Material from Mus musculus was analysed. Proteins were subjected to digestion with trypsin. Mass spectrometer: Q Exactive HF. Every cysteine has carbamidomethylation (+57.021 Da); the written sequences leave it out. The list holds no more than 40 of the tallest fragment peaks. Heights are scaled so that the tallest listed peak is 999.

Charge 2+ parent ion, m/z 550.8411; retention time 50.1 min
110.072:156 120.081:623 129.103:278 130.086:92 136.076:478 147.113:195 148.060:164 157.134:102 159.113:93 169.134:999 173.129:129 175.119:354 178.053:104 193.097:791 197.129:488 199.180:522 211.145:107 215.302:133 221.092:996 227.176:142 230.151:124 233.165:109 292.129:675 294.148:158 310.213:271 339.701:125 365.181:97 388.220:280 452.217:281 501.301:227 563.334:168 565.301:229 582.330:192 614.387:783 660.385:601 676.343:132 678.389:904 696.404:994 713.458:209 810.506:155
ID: LLPVLISAM(+15.99)K [confident]
Chemical formula: C51H93N11O13S; Monoisotopic mass: 1099.6675 Da; Mass error: +0.1 ppm; Backbone bonds with an ion: 7 of 9; Precursor neutral mass: 1099.668 Da; Termini: one end was not made by the enzyme
Marked peaks: [(129.103, "y1-H2O"), (130.086, "y1-NH3"), (147.113, "y1"), (199.180, "a2"), (227.176, "b2"), (230.151, "y2-CH4SO"), (294.148, "y2"), (310.213, "int. LPV"), (365.181, "y3"), (388.220, "y4-CH4SO"), (452.217, "y4"), (501.301, "y5-CH4SO"), (565.301, "y5"), (614.387, "y6-CH4SO"), (678.389, "y6"), (713.458, "y7-CH4SO"), (810.506, "y8-CH4SO")]